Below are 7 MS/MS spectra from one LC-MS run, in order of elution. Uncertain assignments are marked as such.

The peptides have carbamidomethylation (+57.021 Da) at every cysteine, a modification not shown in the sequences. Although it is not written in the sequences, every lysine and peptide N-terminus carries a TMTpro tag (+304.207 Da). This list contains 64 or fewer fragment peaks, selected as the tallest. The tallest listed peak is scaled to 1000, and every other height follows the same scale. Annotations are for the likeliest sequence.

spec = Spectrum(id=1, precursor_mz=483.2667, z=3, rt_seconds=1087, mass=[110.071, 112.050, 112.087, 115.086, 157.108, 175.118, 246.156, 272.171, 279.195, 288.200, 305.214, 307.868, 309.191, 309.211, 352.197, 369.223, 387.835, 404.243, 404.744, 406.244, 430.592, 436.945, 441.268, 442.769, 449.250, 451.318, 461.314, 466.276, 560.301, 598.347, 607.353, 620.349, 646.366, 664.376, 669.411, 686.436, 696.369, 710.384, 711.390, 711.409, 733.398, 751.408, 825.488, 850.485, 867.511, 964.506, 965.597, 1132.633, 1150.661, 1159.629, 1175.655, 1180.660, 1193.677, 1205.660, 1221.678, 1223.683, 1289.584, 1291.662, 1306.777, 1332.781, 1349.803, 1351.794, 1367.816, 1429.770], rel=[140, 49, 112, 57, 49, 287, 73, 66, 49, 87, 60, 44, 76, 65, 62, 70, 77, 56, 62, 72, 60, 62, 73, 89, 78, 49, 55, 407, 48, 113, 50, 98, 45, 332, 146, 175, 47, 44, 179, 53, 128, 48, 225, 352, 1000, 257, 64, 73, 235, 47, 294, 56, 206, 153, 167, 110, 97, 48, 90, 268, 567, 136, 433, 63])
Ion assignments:
* 175.118 = y1
* 272.171 = y2
* 369.223 = y3
* 466.276 = y4
* 664.376 = y6
* 461.314 = b1
* 309.211 = b2++
* 157.108 = y1-H2O
* 352.197 = y3-NH3
* 449.250 = y4-NH3
* 646.366 = y6-H2O
* 733.398 = y7-H3PO4
* 686.436 = b3-H3PO4
* 964.506 = b5-H2O
* 442.769 = b5-H3PO4++
* 112.087 = imm. R-NH3
* 305.214 = cleaved tag
Assignment: RRS(+79.97)PTPPPR, secure, 98%
Precursor mass error: +0.1 ppm
Bonds covered: 7 of 8
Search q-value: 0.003
Protein's organism: Mus musculus

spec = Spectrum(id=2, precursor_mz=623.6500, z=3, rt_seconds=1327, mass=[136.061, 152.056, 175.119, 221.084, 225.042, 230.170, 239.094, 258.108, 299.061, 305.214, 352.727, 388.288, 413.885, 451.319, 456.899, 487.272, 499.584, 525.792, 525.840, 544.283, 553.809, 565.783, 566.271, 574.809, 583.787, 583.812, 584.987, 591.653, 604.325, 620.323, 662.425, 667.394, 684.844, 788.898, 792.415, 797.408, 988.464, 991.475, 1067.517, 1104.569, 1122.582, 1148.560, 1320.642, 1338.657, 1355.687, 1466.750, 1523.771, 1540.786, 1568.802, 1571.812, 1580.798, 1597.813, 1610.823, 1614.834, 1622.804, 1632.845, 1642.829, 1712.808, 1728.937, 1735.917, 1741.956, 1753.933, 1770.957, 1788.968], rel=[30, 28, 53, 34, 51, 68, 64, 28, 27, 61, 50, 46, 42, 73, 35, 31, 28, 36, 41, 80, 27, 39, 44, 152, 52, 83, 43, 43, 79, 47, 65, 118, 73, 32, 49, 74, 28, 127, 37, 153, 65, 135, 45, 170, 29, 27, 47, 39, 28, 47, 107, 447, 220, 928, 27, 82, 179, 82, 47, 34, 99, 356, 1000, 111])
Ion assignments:
* 451.319 = y1
* 667.394 = y3
* 352.727 = b3++
* 1067.517 = y7-H3PO4
* 1104.569 = b7-H3PO4
* 1320.642 = b9-H3PO4
* 305.214 = cleaved tag
Assignment: RSRSES(+79.97)DSEK, favoured, 65% or RSRS(+79.97)ESDSEK, outside chance, 15% or RSRSESDS(+79.97)EK, outside chance, 5%
The site of the modification is ambiguous.
Protein's organism: Mus musculus

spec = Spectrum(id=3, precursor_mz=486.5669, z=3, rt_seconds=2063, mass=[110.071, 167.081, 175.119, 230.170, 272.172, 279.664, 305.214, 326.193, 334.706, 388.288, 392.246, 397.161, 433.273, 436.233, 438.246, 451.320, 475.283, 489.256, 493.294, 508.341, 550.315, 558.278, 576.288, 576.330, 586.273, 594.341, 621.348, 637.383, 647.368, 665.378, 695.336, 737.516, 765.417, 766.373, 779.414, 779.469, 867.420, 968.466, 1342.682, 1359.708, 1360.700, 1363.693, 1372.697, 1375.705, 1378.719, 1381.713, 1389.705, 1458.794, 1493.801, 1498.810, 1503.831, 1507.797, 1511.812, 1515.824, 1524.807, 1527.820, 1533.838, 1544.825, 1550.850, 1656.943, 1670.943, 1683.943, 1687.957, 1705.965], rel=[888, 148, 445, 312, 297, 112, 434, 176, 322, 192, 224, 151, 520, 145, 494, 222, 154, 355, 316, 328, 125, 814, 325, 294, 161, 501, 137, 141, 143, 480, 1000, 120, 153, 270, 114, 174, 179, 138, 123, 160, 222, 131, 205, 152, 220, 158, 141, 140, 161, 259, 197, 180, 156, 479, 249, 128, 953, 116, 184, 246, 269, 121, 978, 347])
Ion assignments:
* 175.119 = y1
* 489.256 = y3
* 397.161 = y5++
* 392.246 = b1
* 493.294 = b2
* 594.341 = b3
* 665.378 = b4
* 558.278 = y4-H3PO4
* 695.336 = y5-H3PO4
* 766.373 = y6-H3PO4
* 867.420 = y7-H3PO4
* 968.466 = y8-H3PO4
* 475.283 = b2-H2O
* 576.330 = b3-H2O
* 647.368 = b4-H2O
* 436.233 = b6-H3PO4++
* 637.383 = a4
* 110.071 = imm. H
* 305.214 = cleaved tag
Assignment: STTAHS(+79.97)WQR, secure, 99%
Precursor mass error: +0.3 ppm
Bonds covered: 6 of 8
Protein's organism: Mus musculus

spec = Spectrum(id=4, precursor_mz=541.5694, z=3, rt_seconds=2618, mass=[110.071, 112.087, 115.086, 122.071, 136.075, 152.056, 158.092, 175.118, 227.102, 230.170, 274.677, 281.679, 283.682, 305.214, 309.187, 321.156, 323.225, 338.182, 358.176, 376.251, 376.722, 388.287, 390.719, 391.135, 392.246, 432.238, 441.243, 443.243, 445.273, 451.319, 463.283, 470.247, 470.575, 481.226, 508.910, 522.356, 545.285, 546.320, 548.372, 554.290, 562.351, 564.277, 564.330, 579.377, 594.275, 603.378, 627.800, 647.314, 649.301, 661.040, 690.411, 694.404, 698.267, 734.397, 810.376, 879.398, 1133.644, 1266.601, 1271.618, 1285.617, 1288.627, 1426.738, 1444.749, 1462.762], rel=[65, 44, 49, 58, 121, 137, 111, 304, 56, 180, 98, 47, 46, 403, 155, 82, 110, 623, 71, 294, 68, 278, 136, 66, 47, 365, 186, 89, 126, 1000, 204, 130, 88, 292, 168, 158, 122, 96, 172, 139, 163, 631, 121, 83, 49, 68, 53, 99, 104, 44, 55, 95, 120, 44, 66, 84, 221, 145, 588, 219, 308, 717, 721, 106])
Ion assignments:
* 175.118 = y1
* 338.182 = y2
* 564.277 = y4
* 392.246 = b1
* 274.677 = b2++
* 358.176 = b3++
* 158.092 = y1-NH3
* 321.156 = y2-NH3
* 647.314 = y5-H3PO4
* 810.376 = y6-H3PO4
* 309.187 = b3-H3PO4++
* 390.719 = b4-H3PO4++
* 481.226 = b5-H3PO4++
* 594.275 = b7-H3PO4++
* 508.910 = precursor-H3PO4+++
* 112.087 = imm. R-NH3
* 136.075 = imm. Y
* 305.214 = cleaved tag
Assignment: SRS(+79.97)YT(+79.97)PEYR, secure, 98%
Precursor mass error: +0.0 ppm
Bonds covered: 6 of 8
Protein's organism: Mus musculus

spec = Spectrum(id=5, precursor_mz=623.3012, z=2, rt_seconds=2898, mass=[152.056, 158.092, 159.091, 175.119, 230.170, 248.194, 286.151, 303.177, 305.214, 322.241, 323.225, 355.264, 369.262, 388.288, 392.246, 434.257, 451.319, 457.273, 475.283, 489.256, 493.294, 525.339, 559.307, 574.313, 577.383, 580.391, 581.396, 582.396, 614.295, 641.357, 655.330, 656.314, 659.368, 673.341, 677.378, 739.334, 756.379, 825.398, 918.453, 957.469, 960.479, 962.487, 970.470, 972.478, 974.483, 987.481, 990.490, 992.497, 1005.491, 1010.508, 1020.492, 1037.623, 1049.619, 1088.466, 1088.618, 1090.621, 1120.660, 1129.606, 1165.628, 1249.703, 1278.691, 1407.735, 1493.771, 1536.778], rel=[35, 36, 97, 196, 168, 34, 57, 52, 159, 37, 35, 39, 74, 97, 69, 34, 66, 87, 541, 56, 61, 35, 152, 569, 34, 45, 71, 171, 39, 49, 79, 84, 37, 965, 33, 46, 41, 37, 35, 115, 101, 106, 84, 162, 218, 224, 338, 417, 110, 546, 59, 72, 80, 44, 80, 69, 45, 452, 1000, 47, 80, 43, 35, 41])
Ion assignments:
* 175.119 = y1
* 303.177 = y2
* 489.256 = y3
* 673.341 = y5
* 392.246 = b1
* 158.092 = y1-NH3
* 286.151 = y2-NH3
* 655.330 = y5-H2O
* 656.314 = y5-NH3
* 756.379 = y6-H3PO4
* 475.283 = b2-H3PO4
* 659.368 = b4-H3PO4
* 739.334 = b4-H2O
* 574.313 = precursor-H3PO4++
* 614.295 = precursor-H2O++
* 159.091 = imm. W
* 305.214 = cleaved tag
Assignment: ST(+79.97)PSWQR, secure, 99%
Precursor mass error: +0.2 ppm
Bonds covered: 5 of 6
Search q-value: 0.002
Protein's organism: Mus musculus

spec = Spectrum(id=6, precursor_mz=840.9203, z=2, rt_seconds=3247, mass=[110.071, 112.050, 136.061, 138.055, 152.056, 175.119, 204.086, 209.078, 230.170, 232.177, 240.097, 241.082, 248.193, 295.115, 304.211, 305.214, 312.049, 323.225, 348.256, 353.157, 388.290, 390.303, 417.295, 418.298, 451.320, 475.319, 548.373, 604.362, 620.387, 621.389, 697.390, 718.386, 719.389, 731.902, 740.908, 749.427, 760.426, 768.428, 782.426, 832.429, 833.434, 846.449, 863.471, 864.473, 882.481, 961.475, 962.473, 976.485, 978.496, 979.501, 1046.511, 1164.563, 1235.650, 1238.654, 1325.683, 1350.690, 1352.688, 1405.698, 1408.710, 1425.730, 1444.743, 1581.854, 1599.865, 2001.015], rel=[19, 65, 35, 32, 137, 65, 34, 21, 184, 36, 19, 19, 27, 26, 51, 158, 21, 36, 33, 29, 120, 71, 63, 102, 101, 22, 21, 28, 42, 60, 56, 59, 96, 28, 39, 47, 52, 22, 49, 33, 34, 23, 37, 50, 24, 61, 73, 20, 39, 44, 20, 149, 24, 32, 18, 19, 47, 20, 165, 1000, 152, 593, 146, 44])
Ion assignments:
* 418.298 = b1
* 475.319 = b2
* 604.362 = b3
* 719.389 = b4
* 833.434 = b5
* 962.473 = b6
* 621.389 = y3-H3PO4
* 864.473 = y5-H3PO4
* 979.501 = y6-H3PO4
* 390.303 = a1
* 305.214 = cleaved tag
Assignment: IGEDNEKS(+79.97)T, favoured, 80% or IGEDNEKST(+79.97), outside chance, 10%
The site of the modification is ambiguous.
Protein's organism: Mus musculus

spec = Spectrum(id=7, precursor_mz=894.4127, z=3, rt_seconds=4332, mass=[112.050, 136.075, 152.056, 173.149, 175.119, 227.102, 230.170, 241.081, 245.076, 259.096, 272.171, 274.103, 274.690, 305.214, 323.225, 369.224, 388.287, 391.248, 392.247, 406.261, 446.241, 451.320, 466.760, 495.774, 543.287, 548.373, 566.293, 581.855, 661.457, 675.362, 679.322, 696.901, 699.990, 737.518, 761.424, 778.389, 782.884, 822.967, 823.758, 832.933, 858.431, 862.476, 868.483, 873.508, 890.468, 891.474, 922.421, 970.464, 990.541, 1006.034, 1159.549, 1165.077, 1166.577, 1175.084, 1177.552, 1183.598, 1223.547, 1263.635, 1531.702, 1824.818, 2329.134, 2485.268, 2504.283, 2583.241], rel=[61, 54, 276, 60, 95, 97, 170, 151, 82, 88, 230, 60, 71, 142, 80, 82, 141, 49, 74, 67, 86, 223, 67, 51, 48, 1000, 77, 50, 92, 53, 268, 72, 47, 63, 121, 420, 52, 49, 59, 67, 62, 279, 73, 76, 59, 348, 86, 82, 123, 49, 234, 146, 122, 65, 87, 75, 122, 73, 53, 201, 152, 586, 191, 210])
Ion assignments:
* 451.320 = y1
* 548.373 = y2
* 274.690 = y2++
* 661.457 = y3
* 406.261 = b1
* 675.362 = b4-H3PO4
* 466.760 = b6-H3PO4++
* 136.075 = imm. Y
* 305.214 = cleaved tag
Assignment: TAS(+79.97)ETRSEGS(+79.97)EYEEIPK, outside chance, 25% or TAS(+79.97)ETRSEGSEY(+79.97)EEIPK, outside chance, 20% or TAS(+79.97)ETRS(+79.97)EGSEYEEIPK, outside chance, 20% or TASET(+79.97)RSEGSEY(+79.97)EEIPK, outside chance, 5% or something else, outside chance, 30%
The site of the modification is ambiguous.

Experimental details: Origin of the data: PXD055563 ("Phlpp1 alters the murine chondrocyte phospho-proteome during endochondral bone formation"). The sample originates from Mus musculus. Sample details: material: chondrocytes; extract: phosphopeptide enriched (Fe-NTA); fraction: 03. enzyme=trypsin. Instrument for these spectra: Orbitrap Fusion Lumos.